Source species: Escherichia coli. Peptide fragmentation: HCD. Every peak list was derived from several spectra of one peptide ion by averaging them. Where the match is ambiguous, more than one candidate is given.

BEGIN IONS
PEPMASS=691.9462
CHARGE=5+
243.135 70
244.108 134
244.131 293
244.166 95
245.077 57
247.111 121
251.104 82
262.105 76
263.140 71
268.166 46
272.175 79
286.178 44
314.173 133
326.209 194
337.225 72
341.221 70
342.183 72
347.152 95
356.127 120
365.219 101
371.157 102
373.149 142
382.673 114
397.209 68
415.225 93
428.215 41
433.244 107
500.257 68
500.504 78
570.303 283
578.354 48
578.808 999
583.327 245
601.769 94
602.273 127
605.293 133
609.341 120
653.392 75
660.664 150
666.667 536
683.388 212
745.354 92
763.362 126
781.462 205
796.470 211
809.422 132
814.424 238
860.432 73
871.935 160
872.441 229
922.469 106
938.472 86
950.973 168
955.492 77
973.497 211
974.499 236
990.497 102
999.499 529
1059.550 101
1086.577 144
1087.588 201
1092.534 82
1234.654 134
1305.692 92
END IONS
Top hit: VVDYQTGPIIWGEPGTN[Deamidated]GQHAFYQLIHQGTK
Estimated confidence: 99%
Chemical formula: C158H231N41O47 | Bond coverage: 19 of 30 | From protein: Glucose-6-phosphate isomerase (pgi, P0A6T1) | Residues: 367-397 | Order taken from the database: V1-D3, Y4-Q5, T6-G7, G12-E13, G18-H20, Y23-Q24, Q28-K31
Ion assignments: y18+++ = 666.667 | y18++ = 999.499 | y5+ = 570.303 | y14++ = 814.424 | b9+ isotope = 974.499 | y15++ isotope = 872.441 | y6+ = 683.388 | y7+ = 796.470 | b9+ = 973.497 | y9+ = 1087.588 | y17++ = 950.973 | y15++ = 871.935 | b10+ = 1086.577 | internal WGE = 373.149 | y10+ = 1234.654 | internal WG = 244.108 | b3+ = 314.173 | b5+ = 605.293 | b7+ = 763.362 | y4+ = 433.244 | y16++ = 922.469 | y18-H2O++ = 990.497 | internal PGTN[Deamidated] = 371.157 | y4-H2O+ = 415.225 | b7-H2O+ = 745.354 | y11+ = 1305.692 | y20++ = 1092.534 | b9-H2O+ = 955.492 | b8+ = 860.432 | internal GPI = 268.166 | a3+ = 286.178